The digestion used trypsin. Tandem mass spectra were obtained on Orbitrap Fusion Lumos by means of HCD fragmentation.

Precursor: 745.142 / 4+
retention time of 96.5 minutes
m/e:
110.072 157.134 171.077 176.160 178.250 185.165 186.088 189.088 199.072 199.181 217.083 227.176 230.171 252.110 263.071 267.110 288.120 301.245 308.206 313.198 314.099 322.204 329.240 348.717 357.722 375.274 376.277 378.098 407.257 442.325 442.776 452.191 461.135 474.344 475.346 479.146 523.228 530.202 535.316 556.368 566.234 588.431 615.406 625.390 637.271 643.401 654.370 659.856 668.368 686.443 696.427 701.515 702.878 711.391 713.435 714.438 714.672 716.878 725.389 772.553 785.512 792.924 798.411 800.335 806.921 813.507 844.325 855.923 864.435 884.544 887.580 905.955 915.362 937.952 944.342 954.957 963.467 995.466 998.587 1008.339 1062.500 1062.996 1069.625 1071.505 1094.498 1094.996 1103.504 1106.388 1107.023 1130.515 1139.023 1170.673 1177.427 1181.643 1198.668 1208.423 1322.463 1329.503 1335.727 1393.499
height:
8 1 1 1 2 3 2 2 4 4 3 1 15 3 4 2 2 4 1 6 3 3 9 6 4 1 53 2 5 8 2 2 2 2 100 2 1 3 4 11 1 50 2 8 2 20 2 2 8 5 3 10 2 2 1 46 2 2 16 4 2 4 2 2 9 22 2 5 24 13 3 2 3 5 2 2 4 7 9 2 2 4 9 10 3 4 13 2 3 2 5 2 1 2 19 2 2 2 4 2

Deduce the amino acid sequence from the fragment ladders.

Precursor neutral mass is 2976.539 Da (m/z 745.142, charge state 4+).

y-ion series, C-terminus onward, starting at 19.018 (water plus a proton):
y1 376.277: +357.259 = K(+229.16)
y2 475.346: +99.069 = V
y3 588.431: +113.085 = L/I
y4 701.515: +113.084 = L/I
y5 772.553: +71.038 = A
y6 887.580: +115.027 = D
The whole peptide (MH+) lies 2089.97 above the last y ion, matching a gap of unknown composition

b fragments, read from the N-terminus, starting with one proton (1.007):
b1 329.240: +328.233 = V with the terminal +229.16
b2 442.325: +113.085 = L/I
b3 556.368: +114.043 = N
b4 643.401: +87.033 = S
b5 714.438: +71.037 = A
b6 813.507: +99.069 = V
b7 884.544: +71.037 = A
b8 998.587: +114.043 = N
b9 1069.625: +71.038 = A
b10 1198.668: +129.043 = E
b11 1335.727: +137.059 = H

Between the cleavages of b 1335.727 and y 887.580, by the precursor mass: 755.25 = a gap of unknown composition

These singly charged ions give only part of the sequence: (tmt)-VLNSAVANAEH<gap 755.25>DALLVK(tmt). Read L as L or I.

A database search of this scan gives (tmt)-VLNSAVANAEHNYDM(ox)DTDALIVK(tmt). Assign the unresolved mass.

755.25: NYDM(ox)DT, 755.243 by calculation
Total: 2976.527 Da calculated, 2976.539 Da from the precursor.

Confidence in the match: almost certain, 99%
What each peak is:
* 475.346 = y2
* 376.277 = y1
* 588.431 = y3
* 714.438 = b5
* 864.435 = b14^2+
* 813.507 = b6
* 643.401 = b4
* 1198.668 = b10
* 725.389 = b12^2+
* 230.171 = tag ion
* 1103.504 = b18^2+
* 884.544 = b7
* 556.368 = b3
* 701.515 = y4
* 806.921 = b13^2+
* 998.587 = b8
* 329.240 = b1
* 1069.625 = b9
* 625.390 = b4-18
* 668.368 = b11^2+
* 442.325 = b2
* 110.072 = H immonium
* 995.466 = b16^2+
* 937.952 = b15^2+
* 855.923 = b14-17^2+
* 1139.023 = b19^2+
* 686.443 = a5
* 199.072 = int DT-18
* 1094.996 = b18-17^2+
* 1335.727 = b11
* 301.245 = a1
* 772.553 = y5
* 199.181 = int LI-28
* 263.071 = int DM(ox)
* 217.083 = int DT
* 530.202 = int HNYD
* 252.110 = int HN
* 887.580 = y6
* 696.427 = b5-18
* 1094.498 = b18-18^2+
* 1181.643 = b10-17
* 615.406 = a4
* 785.512 = a6
* 452.191 = int NAEH
* 1170.673 = a10
* 716.878 = b12-17^2+
* 186.088 = int AN
* 1130.515 = b19-17^2+
* 479.146 = int DM(ox)DT
* 288.120 = int TDA
* 189.088 = int DT-28
* 659.856 = b11-17^2+
* 378.098 = int DM(ox)D
* 267.110 = int EH
* 798.411 = b13-17^2+
* 227.176 = int LI